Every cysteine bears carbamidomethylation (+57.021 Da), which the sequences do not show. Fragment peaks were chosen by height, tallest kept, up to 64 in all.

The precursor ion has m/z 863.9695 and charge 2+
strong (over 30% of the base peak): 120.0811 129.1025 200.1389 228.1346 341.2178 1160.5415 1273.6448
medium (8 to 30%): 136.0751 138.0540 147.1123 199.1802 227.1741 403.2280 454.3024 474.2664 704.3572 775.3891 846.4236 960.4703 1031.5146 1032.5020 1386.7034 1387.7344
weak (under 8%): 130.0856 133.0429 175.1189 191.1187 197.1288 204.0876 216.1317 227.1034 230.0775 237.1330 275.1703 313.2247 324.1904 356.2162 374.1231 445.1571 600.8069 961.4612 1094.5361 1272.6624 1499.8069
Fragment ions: 147.1123 [y(1)], 275.1703 [y(2)], 403.2280 [y(4)], 474.2664 [y(5)], 704.3572 [y(7)], 775.3891 [y(8)], 846.4236 [y(9)], 960.4703 [y(10)], 1031.5146 [y(11)], 1160.5415 [y(12)], 1273.6448 [y(13)], 1386.7034 [y(14)], 1499.8069 [y(15)], 228.1346 [b(2)], 341.2178 [b(3)], 454.3024 [b(4)], 129.1025 [y(1)-H2O], 130.0856 [y(1)-NH3], 324.1904 [b(3)-NH3], 200.1389 [a(2)], 313.2247 [a(3)], 199.1802 [internal-LI-CO], 227.1741 [internal-LI], 356.2162 [internal-LIE]
Assignment: NLILIEANAATEAGAQK, secure
Molecular formula: C74H127N21O26
Calculated monoisotopic mass: 1725.9261 Da
Precursor mass error: -1.0 ppm
Cleavages seen: 13 of 16
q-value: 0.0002
Precursor neutral mass: 1725.924 Da

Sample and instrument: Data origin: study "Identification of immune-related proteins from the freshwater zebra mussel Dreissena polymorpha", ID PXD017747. Sample origin: Dreissena polymorpha. The digesting enzyme was trypsin. Analysis was carried out on Q Exactive HF.